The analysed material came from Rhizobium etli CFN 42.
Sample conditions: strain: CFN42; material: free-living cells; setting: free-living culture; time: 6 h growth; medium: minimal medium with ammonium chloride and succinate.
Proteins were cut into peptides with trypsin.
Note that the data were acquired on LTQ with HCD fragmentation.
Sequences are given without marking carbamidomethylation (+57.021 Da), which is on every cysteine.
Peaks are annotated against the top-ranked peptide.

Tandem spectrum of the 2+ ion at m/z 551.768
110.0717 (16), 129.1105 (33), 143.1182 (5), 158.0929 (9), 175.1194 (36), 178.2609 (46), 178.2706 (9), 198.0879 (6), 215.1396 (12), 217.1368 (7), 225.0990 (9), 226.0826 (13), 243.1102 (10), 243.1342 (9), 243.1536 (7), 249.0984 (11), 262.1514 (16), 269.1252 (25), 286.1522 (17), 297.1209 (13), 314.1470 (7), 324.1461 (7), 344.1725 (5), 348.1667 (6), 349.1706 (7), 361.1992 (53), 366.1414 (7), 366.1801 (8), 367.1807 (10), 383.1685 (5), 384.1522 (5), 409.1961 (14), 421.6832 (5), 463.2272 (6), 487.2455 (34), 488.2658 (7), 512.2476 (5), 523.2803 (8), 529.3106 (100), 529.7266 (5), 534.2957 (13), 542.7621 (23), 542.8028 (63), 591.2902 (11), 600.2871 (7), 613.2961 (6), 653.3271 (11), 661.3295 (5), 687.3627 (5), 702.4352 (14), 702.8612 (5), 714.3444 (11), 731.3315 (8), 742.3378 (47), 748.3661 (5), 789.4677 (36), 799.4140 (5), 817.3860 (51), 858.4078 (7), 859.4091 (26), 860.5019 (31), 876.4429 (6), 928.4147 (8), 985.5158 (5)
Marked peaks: [(158.0929, "y1-NH3"), (175.1194, "y1"), (269.1252, "b2-NH3"), (286.1522, "b2"), (344.1725, "y2-NH3"), (361.1992, "y2"), (366.1801, "b3-NH3"), (409.1961, "y6^2"), (487.2455, "y7^2"), (512.2476, "b4"), (542.7621, "precursor-H2O^2"), (591.2902, "y4"), (613.2961, "b5"), (714.3444, "a6"), (742.3378, "b6"), (817.3860, "y6"), (928.4147, "b7")]
Potential peptides:
1. ERPETEWR (99%)
Chemical formula: C47H71N15O16; Monoisotopic mass: 1101.5203 Da; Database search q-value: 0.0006; Protein match: Glutamyl-tRNA synthetase protein (gltX2, Q2K3Q2); Location: 141-148